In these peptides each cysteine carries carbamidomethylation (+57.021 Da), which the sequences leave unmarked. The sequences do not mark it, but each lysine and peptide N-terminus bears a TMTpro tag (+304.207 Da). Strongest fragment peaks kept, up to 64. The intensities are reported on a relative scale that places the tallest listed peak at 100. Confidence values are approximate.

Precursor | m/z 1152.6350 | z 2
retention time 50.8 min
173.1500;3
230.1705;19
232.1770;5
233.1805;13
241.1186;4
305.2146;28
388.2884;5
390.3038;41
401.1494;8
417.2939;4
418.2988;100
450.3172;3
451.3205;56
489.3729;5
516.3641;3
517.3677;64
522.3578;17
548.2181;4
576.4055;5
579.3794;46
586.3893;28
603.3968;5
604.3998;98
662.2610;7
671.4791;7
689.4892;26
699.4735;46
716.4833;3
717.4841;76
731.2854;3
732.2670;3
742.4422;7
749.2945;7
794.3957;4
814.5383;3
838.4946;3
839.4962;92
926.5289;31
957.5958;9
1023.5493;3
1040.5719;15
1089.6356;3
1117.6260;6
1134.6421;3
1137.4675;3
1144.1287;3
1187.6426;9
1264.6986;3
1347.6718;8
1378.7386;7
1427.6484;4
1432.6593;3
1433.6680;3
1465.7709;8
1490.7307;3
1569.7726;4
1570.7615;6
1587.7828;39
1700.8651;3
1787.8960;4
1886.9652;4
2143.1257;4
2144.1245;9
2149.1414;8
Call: IVSLPE[Methyl]CFNSPYGAK
Reliability: 90%
Mods: methylation on E6
Elemental formula: C93[13C]14H168N20[15N]4O29S
Precursor mass error: +3.2 ppm
Share of listed intensity explained: 89%
Backbone bonds with an ion: 14 of 14
Source protein: Omega-amidase NIT2 (NIT2, Q9NQR4)
Protein positions: 38-52
Neutral mass: 2303.255 Da
Order taken from the database: none
Matched peaks:
- 451.3205: y1
- 522.3578: y2
- 579.3794: y3
- 742.4422: y4
- 839.4962: y5
- 926.5289: y6
- 1040.5719: y7
- 1187.6426: y8
- 1347.6718: y9
- 1490.7307: y10
- 1587.7828: y11
- 794.3957: y11++
- 1700.8651: y12
- 1787.8960: y13
- 1886.9652: y14
- 418.2988: b1
- 517.3677: b2
- 604.3998: b3
- 717.4841: b4
- 814.5383: b5
- 957.5958: b6
- 1117.6260: b7
- 1264.6986: b8
- 1378.7386: b9
- 1465.7709: b10
- 1023.5493: y7-NH3
- 1569.7726: y11-H2O
- 1570.7615: y11-NH3
- 586.3893: b3-H2O
- 699.4735: b4-H2O
- 390.3038: a1
- 489.3729: a2
- 576.4055: a3
- 689.4892: a4
- 1089.6356: a7
- 1144.1287: parent-NH3++
- 241.1186: int. PE[Methyl]
- 401.1494: int. PE[Methyl]C
- 548.2181: int. PE[Methyl]CF
- 662.2610: int. PE[Methyl]CFN
- 749.2945: int. PE[Methyl]CFNS
- 305.2146: whole tag

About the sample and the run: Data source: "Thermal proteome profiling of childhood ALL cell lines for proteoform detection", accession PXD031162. The analysed material came from Homo sapiens. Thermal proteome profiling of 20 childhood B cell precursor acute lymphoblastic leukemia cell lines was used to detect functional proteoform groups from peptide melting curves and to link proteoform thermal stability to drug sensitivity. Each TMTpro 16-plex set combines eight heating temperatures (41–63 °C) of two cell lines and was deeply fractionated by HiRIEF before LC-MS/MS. Cells heated 3 min at 8 temperatures (41–63 °C), freeze-thaw lysis, soluble fraction digested with Lys-C/trypsin, TMTpro 16-plex labeled (two cell lines per set), HiRIEF fractionation (pI 3-10), nanoLC C18 on Q Exactive HF, DDA top5 HCD. The sample: material: cells; health: childhood B cell precursor acute lymphoblastic leukemia; extract: soluble protein after heat treatment; fraction: 56. Enzymatic digestion was performed using trypsin. These are HCD spectra acquired on Q Exactive HF.